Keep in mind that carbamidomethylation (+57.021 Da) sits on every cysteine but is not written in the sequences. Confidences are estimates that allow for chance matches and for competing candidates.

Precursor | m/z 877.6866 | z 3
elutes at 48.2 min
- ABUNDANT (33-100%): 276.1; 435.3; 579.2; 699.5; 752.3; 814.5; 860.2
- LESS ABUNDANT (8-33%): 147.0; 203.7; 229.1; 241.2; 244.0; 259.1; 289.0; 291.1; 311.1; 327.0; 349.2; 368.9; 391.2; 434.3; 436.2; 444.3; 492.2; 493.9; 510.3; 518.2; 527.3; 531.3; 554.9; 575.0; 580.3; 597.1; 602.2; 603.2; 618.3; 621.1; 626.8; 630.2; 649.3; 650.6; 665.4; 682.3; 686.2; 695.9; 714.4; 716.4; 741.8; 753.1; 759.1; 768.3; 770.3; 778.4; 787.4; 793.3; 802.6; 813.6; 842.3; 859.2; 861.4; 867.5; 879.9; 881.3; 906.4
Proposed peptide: ESRQEEM(+15.99)NSQQEEEEMETDTR
Probability correct: 99%
Lower-ranked matches: none close
Modifications: oxidation on M7
Molecular formula: C99H159N31O49S2
Monoisotopic mass: 2630.0344 Da
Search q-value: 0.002
Residues whose order the peaks leave open: E1-E5, E6-M7, N8-Q10, T20-R21
Matched peaks: 259.1 is y2-NH3+, 276.1 is y2+, 391.2 is y3+, 492.2 is y4+, 618.3 is b10++, 621.1 is y5+, 630.2 is b5+, 682.3 is b11++, 752.3 is y6+, 881.3 is y7+, 906.4 is b7+

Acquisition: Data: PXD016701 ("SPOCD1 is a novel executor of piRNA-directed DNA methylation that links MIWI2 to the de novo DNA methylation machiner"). This sample is of Mus musculus origin. Sample conditions: material: foetal testis; time: embryonic day 16.5; genotype: wild type; treatment: benzonase; extract: anti-HA immunoprecipitation. Proteolysis: trypsin. The instrument was Orbitrap Fusion Lumos, and the fragmentation method was HCD. Fragment tolerance: 0.5 m/z.